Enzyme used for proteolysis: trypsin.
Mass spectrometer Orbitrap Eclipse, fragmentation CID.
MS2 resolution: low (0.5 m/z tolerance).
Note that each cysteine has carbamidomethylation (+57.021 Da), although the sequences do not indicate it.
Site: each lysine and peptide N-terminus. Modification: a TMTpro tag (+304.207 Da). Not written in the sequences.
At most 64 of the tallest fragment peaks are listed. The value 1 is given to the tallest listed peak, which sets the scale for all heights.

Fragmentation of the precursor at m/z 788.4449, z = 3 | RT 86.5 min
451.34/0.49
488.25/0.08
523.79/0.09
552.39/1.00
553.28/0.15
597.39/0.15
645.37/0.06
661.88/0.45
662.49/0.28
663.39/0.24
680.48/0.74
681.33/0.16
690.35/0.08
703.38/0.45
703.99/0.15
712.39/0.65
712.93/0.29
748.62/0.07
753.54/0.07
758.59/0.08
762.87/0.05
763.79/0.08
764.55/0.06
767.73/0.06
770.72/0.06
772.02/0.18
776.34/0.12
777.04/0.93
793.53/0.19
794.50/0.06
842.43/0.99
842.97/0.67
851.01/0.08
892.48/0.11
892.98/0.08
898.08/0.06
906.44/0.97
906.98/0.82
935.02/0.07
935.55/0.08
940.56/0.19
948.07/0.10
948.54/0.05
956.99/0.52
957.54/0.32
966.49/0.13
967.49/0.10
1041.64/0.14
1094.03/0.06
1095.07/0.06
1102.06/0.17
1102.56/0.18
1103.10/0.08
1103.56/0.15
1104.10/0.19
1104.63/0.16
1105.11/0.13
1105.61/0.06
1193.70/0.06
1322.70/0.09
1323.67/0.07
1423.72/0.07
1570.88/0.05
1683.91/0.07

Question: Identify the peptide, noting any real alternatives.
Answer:
1. RLNSAEAFETFLQTK	firm, 99%

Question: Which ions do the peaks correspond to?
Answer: 451.34 y1 | 488.25 b6++ | 523.79 b7++ | 552.39 y2 | 553.28 y2 13C | 597.39 b8++ | 661.88 b9++ | 680.48 y3 | 681.33 y3 13C | 703.38 b10-H2O++ | 712.39 b10++ | 777.04 b11-H2O++ | 793.53 y4 | 794.50 y4 13C | 842.43 b12++ | 906.44 b13++ | 940.56 y5 | 948.07 b14-H2O++ | 956.99 b14++ | 1041.64 y6 | 1193.70 b8 | 1322.70 b9 | 1323.67 b9 13C | 1423.72 b10 | 1570.88 b11 | 1683.91 b12

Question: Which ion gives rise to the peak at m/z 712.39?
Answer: That peak, m/z 712.39, is b10++: the first 10 residues (RLNSAEAFET), charge 2+.

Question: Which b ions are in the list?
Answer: b6, b7, b8, b9, b10, b11, b12, b13 and b14.

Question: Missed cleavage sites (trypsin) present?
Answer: Cleavage was missed after R1, for a total of 1.

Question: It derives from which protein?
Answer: Multifunctional 2-oxoglutarate metabolism enzyme (KY5_5413c, A0A291QFE9), residues 528 to 542.